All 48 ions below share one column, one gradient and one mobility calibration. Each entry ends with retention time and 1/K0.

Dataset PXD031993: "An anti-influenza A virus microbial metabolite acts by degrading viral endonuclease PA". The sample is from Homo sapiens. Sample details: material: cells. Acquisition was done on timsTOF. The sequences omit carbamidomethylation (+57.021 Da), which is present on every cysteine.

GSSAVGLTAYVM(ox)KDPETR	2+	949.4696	34.6	1.240
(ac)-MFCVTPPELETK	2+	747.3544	77.4	1.017
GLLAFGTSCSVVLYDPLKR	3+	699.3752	75.4	0.992
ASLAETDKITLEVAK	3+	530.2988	40.1	0.829
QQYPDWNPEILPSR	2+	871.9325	57.0	1.084
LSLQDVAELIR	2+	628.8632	80.8	0.951
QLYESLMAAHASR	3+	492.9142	34.1	0.826
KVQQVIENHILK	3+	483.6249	22.3	0.808
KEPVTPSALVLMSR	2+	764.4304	47.5	1.042
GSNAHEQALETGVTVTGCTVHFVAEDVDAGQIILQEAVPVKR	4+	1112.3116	81.2	1.298
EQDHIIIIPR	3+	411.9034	36.8	0.796
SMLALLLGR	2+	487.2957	78.0	0.867
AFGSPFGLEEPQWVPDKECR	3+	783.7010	64.3	0.929
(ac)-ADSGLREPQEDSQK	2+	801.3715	15.0	1.061
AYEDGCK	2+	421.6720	6.8	0.770
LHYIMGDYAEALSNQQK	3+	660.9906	47.9	0.959
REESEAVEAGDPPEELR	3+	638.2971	22.2	0.922
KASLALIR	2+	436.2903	22.2	0.825
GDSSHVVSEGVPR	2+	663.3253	12.0	0.967
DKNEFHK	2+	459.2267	3.4	0.790
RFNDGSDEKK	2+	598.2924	2.7	0.897
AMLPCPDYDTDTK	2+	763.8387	35.1	1.032
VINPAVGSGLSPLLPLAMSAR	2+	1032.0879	82.8	1.192
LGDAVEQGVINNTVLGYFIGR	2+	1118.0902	86.4	1.256
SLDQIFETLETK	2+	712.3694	75.8	0.987
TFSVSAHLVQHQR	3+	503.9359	21.3	0.808
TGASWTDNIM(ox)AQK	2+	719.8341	45.0	0.997
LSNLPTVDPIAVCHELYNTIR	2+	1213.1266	76.6	1.321
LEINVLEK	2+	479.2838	43.4	0.845
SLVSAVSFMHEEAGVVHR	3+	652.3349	51.4	0.944
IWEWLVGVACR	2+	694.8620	79.0	0.985
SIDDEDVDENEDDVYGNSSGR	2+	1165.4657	27.4	1.210
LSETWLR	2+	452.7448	36.7	0.808
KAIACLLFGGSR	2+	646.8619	47.3	0.962
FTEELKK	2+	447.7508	9.1	0.812
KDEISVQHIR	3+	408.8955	11.2	0.760
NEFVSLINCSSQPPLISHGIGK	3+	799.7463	64.6	0.951
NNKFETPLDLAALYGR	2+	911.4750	67.3	1.144
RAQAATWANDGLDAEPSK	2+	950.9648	26.1	1.153
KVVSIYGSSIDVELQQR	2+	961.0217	48.3	1.177
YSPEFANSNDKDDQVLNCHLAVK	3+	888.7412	37.9	1.076
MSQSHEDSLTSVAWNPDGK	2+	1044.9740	37.4	1.177
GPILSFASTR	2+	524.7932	43.9	0.884
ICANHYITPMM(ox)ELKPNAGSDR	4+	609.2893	35.2	0.913
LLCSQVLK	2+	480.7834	29.3	0.833
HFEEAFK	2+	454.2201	14.5	0.857
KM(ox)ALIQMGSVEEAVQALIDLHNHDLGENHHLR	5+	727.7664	78.1	0.961
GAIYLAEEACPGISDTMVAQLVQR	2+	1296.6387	79.3	1.349